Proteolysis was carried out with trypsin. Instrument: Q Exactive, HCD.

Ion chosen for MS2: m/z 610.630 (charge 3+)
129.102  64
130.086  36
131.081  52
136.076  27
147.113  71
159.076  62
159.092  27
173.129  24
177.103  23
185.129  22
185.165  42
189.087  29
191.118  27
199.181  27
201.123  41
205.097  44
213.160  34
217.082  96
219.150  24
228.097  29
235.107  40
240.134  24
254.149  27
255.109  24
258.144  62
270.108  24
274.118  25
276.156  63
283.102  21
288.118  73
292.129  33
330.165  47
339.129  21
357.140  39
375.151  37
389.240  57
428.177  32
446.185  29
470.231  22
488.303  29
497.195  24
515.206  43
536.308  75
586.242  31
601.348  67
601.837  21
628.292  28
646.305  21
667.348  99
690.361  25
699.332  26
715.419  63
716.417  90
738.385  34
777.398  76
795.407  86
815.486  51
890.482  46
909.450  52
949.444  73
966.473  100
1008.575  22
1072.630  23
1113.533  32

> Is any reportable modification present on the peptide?
None.

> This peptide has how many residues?
A total of 18 residues.

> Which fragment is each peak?
966.47 y9, 667.35 y5, 217.08 internal SE, 795.41 y7, 777.40 y7-H2O, 536.31 y4, 949.44 y9-NH3, 288.12 internal SEA, 147.11 y1, 129.10 y1-H2O, 276.16 y2, 159.08 b2, 258.14 y2-H2O, 389.24 y3, 131.08 a2, 909.45 y8, 205.10 internal FG, 201.12 internal LS, 357.14 b4-H2O, 375.15 b4, 130.09 y1-NH3, 738.39 y6, 1113.53 y10, 428.18 b5-H2O, 189.09 internal SE-CO, 228.10 b3-H2O, 446.19 b5, 628.29 b7-H2O, 699.33 b8-H2O, 270.11 internal SEA-H2O, 173.13 internal LS-CO, 177.10 internal FG-CO, 185.13 internal AL, 646.31 b7

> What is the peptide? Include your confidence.
* ASSEALSAFGNGAMFIEK - firm, 99%

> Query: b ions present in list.
b2, b4, b5 and b7.

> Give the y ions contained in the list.
y1, y2, y3, y4, y5, y6, y7, y8, y9 and y10.

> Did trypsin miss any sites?
The peptide contains none.

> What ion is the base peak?
What appears at m/z 966.473 is y9, namely the last 9 residues (GNGAMFIEK), charge 1+.